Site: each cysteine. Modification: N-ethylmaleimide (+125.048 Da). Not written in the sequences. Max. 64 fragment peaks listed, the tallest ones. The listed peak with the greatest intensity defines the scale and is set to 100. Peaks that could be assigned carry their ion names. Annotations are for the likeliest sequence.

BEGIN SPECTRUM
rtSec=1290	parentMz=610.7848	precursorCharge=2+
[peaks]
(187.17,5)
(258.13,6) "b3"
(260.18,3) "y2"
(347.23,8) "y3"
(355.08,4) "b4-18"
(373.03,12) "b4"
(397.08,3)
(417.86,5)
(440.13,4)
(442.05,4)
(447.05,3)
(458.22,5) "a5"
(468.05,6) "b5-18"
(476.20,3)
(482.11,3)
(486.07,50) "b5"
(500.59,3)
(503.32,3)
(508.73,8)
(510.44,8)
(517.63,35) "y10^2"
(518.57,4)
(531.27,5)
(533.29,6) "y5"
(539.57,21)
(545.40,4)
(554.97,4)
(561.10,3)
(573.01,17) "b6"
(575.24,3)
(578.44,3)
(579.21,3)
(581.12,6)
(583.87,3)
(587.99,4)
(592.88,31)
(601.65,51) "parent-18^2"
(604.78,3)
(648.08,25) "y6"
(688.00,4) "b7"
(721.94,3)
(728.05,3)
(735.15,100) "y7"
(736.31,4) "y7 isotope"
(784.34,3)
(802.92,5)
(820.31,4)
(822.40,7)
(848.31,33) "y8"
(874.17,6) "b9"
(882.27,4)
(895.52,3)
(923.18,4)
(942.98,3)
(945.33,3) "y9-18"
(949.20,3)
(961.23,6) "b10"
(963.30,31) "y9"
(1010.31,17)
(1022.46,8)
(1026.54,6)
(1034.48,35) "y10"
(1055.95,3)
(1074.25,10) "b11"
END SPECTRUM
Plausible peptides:
1) GEADLSDDASLK: 99%
Modifications: none; Elemental formula: C49H81N13O23; Calculated monoisotopic mass: 1219.5568 Da; Mass error: -1.5 ppm; Share of listed intensity explained: 67%; Backbone bonds with an ion: 9 of 11; Precursor neutral mass: 1219.555 Da; Order not fixed by the main ion series: G1-E2, D8-A9

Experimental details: Proteolysis: trypsin. Instrument: Orbitrap Fusion Lumos; fragmentation: CID. The fragment scans are low resolution (about ±0.5 m/z).